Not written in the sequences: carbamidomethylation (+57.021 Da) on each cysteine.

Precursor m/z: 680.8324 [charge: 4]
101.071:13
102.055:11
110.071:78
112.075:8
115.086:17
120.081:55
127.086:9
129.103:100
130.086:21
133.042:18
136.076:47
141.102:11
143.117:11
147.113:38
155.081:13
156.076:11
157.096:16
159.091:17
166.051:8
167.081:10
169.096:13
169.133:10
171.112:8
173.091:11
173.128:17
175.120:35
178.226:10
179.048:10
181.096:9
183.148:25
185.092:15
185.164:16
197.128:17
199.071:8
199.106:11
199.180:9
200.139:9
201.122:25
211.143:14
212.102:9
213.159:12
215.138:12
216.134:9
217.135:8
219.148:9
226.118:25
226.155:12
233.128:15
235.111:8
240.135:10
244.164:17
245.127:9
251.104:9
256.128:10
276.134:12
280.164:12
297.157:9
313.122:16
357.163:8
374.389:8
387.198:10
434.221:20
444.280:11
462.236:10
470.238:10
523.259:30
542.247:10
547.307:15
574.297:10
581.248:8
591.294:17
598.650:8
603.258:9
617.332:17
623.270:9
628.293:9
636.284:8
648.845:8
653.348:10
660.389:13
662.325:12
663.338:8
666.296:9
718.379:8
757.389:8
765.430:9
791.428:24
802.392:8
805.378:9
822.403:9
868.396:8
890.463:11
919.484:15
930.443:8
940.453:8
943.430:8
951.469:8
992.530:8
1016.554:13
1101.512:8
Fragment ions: 147.113 [y1 +K], 434.221 [y4 +TGE], 547.307 [y5 +L], 660.389 [y6 +L], 791.428 [y7 +M], 919.484 [y8 +Q], 1016.554 [y9 +P], 185.092 [b2 +PS], 129.103 [y1-H2O], 130.086 [y1-NH3], 167.081 [b2-H2O], 542.247 [b10-H2O^2+], 636.284 [b12-H2O^2+], 157.096 [a2], 470.238 [PQML internal], 101.071 [immonium Q], 102.055 [immonium E], 110.071 [immonium H], 120.081 [immonium F], 133.042 [immonium C(cam)]
Leading candidate: PSECGKAFSHTSSLSQPQMLLTGEK
Estimated confidence: 90%
Lower-ranked matches: none in contention
Modified residues: only the fixed ones | Calculated monoisotopic mass: 2719.2946 Da | Mass error: +2.2 ppm | Cleavages seen: 8 of 24 | Observed mass: 2719.300 Da

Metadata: The sample: run type: standard. The spectra were recorded with HCD fragmentation. Origin: chemical peptide synthesis.